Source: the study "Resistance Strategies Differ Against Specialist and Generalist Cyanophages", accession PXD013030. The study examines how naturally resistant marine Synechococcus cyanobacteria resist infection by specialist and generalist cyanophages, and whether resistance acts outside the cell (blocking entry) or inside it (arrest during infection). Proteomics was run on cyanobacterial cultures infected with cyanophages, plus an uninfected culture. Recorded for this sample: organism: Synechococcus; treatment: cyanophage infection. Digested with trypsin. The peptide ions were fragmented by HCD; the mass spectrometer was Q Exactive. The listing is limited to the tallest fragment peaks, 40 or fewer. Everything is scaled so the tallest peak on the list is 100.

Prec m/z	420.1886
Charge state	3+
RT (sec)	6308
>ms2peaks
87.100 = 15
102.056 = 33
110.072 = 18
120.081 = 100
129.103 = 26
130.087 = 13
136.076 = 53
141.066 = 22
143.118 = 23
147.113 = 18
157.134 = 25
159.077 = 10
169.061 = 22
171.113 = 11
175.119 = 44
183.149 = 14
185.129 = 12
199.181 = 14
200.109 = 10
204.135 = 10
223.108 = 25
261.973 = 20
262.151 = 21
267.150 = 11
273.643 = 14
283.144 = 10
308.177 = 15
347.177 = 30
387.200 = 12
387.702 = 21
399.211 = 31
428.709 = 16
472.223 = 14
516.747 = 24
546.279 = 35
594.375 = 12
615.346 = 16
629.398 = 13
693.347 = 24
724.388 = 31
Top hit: EGESYFFHSR
Confidence in the match: very strong
Calculated monoisotopic mass: 1257.5415 Da; Explained intensity: 53%; Observed mass: 1257.544 Da
Labelled peaks: {"a1+": 102.06, "imm H": 110.07, "imm F": 120.08, "imm Y": 136.08, "a2+": 159.08, "b2-H2O+": 169.06, "y1+": 175.12, "y3++": 200.11, "y2+": 262.15, "y4++": 273.64, "y5++": 347.18, "y3+": 399.21, "y6++": 428.71, "y7++": 472.22, "y4+": 546.28, "y5+": 693.35}